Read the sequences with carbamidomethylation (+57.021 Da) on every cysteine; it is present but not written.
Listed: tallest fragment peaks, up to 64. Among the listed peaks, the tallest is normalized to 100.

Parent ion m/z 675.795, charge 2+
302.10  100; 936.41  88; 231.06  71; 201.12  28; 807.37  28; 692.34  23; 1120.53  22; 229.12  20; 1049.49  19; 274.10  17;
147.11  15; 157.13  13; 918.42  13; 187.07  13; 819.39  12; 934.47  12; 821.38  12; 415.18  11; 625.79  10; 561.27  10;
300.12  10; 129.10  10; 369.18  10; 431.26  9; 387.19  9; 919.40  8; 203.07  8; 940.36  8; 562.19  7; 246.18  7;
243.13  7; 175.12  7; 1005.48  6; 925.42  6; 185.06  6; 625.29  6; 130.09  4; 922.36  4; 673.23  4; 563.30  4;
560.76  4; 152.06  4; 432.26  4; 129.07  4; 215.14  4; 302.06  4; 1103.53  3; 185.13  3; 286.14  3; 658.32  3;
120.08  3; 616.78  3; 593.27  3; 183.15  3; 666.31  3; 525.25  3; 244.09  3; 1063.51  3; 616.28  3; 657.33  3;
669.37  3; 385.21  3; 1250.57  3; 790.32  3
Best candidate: DDAIEDCTNAVK
Confidence in the match: 99%
Calculated mass: 1349.5769 Da | Backbone bonds with an ion: 8 of 11 | Precursor neutral mass: 1349.575 Da
Ions assigned:
129.10 → y(1)-H2O
130.09 → y(1)-NH3
147.11 → y(1)
157.13 → int AI-CO
185.13 → int AI
187.07 → int DA
203.07 → a(2)
215.14 → int IE-CO
231.06 → b(2)
243.13 → int IE
246.18 → y(2)
274.10 → a(3)
302.10 → b(3)
387.19 → a(4)
415.18 → b(4)
431.26 → y(4)
525.25 → y(9) 2+
560.76 → y(10) 2+
692.34 → y(6)
807.37 → y(7)
918.42 → y(8)-H2O
919.40 → y(8)-NH3
936.41 → y(8)
1049.49 → y(9)
1120.53 → y(10)
Another precursor seems to contribute: VEGELEEMERK (2+, m/z 674.82): b(2) 229.12, b(3) 286.14, y(3) 432.26, y(4) 563.30, y(6) 821.38, y(7) 934.47, y(8) 1063.51

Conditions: Sample organism: Homo sapiens. The data were collected using HCD fragmentation.